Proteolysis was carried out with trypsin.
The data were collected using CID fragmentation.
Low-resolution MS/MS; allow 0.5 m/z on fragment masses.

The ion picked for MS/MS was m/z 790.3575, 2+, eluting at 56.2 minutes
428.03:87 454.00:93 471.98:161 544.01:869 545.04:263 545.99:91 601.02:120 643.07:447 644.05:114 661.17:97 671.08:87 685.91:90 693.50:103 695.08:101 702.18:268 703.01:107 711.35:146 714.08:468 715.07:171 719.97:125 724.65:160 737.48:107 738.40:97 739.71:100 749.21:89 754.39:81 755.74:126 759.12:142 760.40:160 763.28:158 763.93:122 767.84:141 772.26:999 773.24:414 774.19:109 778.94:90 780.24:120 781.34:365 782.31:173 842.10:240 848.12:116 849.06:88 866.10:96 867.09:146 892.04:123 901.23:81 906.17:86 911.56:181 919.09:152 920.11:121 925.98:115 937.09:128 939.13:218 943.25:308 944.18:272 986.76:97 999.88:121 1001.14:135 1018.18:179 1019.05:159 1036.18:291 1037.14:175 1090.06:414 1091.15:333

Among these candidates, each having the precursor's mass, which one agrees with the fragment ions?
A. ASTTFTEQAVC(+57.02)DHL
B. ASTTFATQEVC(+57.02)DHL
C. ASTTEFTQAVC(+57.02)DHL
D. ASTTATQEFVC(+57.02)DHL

Answer: C (ASTTEFTQAVC(+57.02)DHL).

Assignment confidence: 99%
Peak assignments: b5-H2O or y8(2+) (471.98), y4 (544.01), y4 iso1 (545.04), y5 (643.07), y5 iso1 (644.05), y12(2+) (711.35), y6 (714.08), y6 iso1 (715.07), p-H2O(2+) (781.34), y7 (842.10), b8-H2O (848.12), b8 (866.10), y8 (943.25)